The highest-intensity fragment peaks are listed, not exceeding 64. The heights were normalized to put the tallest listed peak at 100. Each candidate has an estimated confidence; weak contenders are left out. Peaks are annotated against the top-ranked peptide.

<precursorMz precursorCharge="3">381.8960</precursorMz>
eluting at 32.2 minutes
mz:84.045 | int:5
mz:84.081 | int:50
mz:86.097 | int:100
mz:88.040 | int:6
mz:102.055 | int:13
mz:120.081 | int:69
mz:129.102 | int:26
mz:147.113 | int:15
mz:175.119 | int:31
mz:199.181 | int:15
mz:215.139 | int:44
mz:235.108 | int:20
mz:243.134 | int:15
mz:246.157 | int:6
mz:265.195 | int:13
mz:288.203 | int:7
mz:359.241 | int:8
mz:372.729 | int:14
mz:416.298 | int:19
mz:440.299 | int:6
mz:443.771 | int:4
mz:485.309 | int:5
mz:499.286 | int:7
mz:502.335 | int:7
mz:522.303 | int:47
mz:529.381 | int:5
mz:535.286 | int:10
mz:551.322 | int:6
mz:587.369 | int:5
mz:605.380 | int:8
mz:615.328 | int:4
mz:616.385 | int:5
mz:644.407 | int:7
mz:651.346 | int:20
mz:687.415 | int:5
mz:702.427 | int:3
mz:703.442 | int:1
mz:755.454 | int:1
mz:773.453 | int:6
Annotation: {"y1+": 147.11, "y3+": 416.30, "y4+": 529.38, "y4++": 265.20, "y5+": 644.41, "y6+": 773.45, "y7++": 443.77, "b8++": 499.29, "y1-H2O+": 129.10, "imm(E-H2O)": 84.05, "imm(K-NH3)": 84.08, "imm(L/I)": 86.10, "imm(D)": 88.04, "imm(E)": 102.06}
Best match: KEIEDLLRK
Probability correct: 0.99
Runners-up: -
Modifications: none
Chemical formula: C50H90N14O16
Theoretical neutral mass: 1142.6659 Da
Precursor error: +0.2 ppm
Backbone bonds with an ion: 6 of 8
Stretches of unproven order: K1-E2, L7-R8

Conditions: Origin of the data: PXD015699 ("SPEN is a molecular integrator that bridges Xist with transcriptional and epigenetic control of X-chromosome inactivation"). Sample origin: Mus musculus. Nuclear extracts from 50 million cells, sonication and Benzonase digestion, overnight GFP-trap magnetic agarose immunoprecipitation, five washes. Conditions of this sample: material: nuclear extract; extract: GFP-trap immunoprecipitate. Digestion was done with trypsin. The instrument was Q Exactive HF-X, and the fragmentation method was HCD.